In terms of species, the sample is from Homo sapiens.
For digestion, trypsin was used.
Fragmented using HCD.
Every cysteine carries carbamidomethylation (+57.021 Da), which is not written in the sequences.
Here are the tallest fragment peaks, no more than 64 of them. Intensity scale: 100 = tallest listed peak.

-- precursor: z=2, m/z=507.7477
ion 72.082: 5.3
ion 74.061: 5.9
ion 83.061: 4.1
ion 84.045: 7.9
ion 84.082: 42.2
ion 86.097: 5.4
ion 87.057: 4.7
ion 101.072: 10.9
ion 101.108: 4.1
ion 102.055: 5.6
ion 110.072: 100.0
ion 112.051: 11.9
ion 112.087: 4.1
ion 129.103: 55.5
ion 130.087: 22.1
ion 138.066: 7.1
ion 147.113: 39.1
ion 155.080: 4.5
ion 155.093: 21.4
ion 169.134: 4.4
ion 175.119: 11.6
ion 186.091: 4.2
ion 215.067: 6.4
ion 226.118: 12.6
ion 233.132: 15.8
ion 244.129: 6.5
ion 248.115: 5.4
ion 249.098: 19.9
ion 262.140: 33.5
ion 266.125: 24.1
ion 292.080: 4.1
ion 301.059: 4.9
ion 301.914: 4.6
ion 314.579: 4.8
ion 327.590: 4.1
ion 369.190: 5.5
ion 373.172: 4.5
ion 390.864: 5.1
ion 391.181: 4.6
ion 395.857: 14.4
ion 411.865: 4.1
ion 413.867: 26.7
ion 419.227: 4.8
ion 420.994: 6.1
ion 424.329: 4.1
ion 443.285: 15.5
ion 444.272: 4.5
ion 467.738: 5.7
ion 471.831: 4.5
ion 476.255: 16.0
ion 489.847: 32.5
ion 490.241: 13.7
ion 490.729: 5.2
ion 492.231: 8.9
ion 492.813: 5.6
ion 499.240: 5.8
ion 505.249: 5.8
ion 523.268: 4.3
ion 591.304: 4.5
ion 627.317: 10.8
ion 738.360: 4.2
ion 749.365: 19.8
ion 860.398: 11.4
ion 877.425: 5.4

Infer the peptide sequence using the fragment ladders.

Taking the precursor at m/z 507.7477 with its charge of 2+, we get a neutral mass of 1013.481 Da.

From the C-terminus, the y series, with water plus one proton (19.018) as its origin:
y1 147.113: +128.095 = K
y2 262.140: +115.027 = D
y3 391.181: +129.041 = E
y4 492.231: +101.050 = T
y5 591.304: +99.073 = V
y7 749.365: +158.061 = a gap consistent with A + S, or G + T
y8 877.425: +128.060 = Q
End of the y ladder to MH+: 137.06 = H

b series from the N-terminal end, starting value H+ (1.007):
b2 266.125: +265.118 = a gap consistent with H + Q
b? 523.268: +257.143 = a gap consistent with E + K, or R + T

From these steps alone: HQ{158.061}VTEDK.

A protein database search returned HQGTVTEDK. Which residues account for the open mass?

- GT: calculated 158.069, observed 158.061
Whole peptide: calculated 1013.478 Da, measured 1013.481.

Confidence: secure, 99%
Matched peaks: 72.08 imm V; 74.06 imm T; 84.05 imm E-H2O; 84.08 imm K-NH3; 101.07 imm Q; 101.11 imm K; 102.06 imm E; 110.07 imm H; 129.10 y(1)-H2O+; 130.09 y(1)-NH3+; 147.11 y(1)+; 244.13 y(2)-H2O+; 248.12 b(2)-H2O+; 249.10 b(2)-NH3+; 262.14 y(2)+; 266.13 b(2)+; 373.17 y(3)-H2O+; 391.18 y(3)+; 492.23 y(4)+; 499.24 parent-NH3++; 505.25 b(5)-H2O+; 523.27 b(5)+; 591.30 y(5)+; 749.37 y(7)+; 860.40 y(8)-NH3+; 877.43 y(8)+